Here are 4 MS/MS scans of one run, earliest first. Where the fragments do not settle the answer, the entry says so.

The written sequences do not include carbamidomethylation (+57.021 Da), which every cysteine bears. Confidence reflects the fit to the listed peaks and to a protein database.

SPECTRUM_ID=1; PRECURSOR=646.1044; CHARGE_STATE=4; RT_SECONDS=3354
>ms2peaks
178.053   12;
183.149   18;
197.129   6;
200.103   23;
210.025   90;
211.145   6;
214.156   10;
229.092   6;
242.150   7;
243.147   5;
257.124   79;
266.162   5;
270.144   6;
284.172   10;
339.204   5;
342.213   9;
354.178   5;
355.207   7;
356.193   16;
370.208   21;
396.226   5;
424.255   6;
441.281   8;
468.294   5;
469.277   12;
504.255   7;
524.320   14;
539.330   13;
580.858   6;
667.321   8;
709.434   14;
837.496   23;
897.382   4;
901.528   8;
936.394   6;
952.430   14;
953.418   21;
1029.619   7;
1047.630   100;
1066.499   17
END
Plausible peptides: {"KNNFYGGN[+0.9840]GIVGAQIPLGAGIALAHK": "90%"}
PTMs: deamidation on N8 | Elemental formula: C117H185N33O33 | Mass error: +2.8 ppm | Protein match: Pyruvate dehydrogenase E1 component subunit alpha (CHLRE_07g337650v5, A0A2K3DKC3) | Protein's organism: Chlamydomonas reinhardtii | Order not shown by the fragments: K1-N2, N3-F4, G6-G9, V11-Q14, P16-L17, G18-A19, G20-I21, H25-K26
Ion assignments: {"internal-LGA": 242.150, "b2": 243.147, "internal-GAQ": 257.124, "y2-H2O": 266.162, "y2": 284.172, "internal-QIP": 339.204, "y3": 355.207, "internal-VGAQ": 356.193, "internal-GAQI": 370.208, "internal-PLGAG": 396.226, "y4": 468.294, "b4": 504.255, "y11²⁺": 524.320, "y5": 539.330, "y12²⁺": 580.858, "b5": 667.321, "y7": 709.434, "y9": 837.496, "b9-NH3": 936.394, "b9": 953.418, "y11": 1047.630, "b10": 1066.499}

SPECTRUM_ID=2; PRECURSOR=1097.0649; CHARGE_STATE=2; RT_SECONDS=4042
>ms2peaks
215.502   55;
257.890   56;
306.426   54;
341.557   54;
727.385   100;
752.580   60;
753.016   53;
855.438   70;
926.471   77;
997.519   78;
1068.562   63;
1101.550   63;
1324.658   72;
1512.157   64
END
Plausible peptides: {"LVAGAEAGAQQQAAAGAGAGAGAAPR picked at isotope +1": "60%"}
Ion assignments: {"y9": 727.385, "y11": 855.438, "y12": 926.471, "y13": 997.519, "y14": 1068.562, "y16": 1324.658}

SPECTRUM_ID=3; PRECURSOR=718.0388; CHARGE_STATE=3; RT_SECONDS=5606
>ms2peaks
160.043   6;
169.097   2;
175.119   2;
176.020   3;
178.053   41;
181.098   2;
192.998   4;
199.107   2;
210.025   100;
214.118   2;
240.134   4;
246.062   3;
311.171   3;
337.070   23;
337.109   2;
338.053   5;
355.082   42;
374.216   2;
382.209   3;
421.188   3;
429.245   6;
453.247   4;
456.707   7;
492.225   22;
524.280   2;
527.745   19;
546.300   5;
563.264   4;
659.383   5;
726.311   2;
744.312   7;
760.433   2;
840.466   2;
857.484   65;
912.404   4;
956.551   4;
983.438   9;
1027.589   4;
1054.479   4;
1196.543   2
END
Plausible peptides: {"TDGAQEAAPAAAAAVPTLTAAQR": "99%"}
PTMs: none | Elemental formula: C90H150N28O33 | Mass error: +1.2 ppm | Protein match: Uncharacterized protein (CHLRE_07g313050v5, A0A2K3DIH6) | Protein's organism: Chlamydomonas reinhardtii | Order not shown by the fragments: T1-Q5, E6-A8, P9-A10, T19-A20, A21-Q22
Ion assignments: {"y1": 175.119, "internal-AAA": 214.118, "internal-AAP": 240.134, "internal-AAPA": 311.171, "y3": 374.216, "internal-PAAAA": 382.209, "y8²⁺": 429.245, "internal-PAAAAA": 453.247, "y5": 546.300, "y6": 659.383, "b8-H2O": 726.311, "b8": 744.312, "y7": 760.433, "y18²⁺": 840.466, "y8": 857.484, "b10": 912.404, "y9": 956.551, "b11": 983.438, "y10": 1027.589, "b12": 1054.479, "b14": 1196.543}

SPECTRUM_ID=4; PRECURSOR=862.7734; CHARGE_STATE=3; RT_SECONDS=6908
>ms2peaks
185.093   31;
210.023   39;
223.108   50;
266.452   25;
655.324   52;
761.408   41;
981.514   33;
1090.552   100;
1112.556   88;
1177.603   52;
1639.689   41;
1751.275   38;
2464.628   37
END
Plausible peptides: {"SYPAHVVLNMPSLSPTMTQGNITK": "90%"}
PTMs: none | Elemental formula: C113H184N30O35S2 | Mass error: +0.1 ppm | Protein match: Acetyltransferase component of pyruvate dehydrogenase complex (CHLRE_09g386735v5, A0A2K3DCF4) | Protein's organism: Chlamydomonas reinhardtii | Order not shown by the fragments: S1-V6, V7-N9, P11-L13, P15-M17, T18-K24
Ion assignments: {"internal-PS": 185.093, "a2": 223.108, "b6": 655.324, "y7": 761.408, "b9": 981.514, "y10": 1090.552, "b10": 1112.556, "y11": 1177.603}

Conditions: In terms of species, the sample is from Chlamydomonas reinhardtii. enzyme=trypsin. Spectrometer: Q Exactive.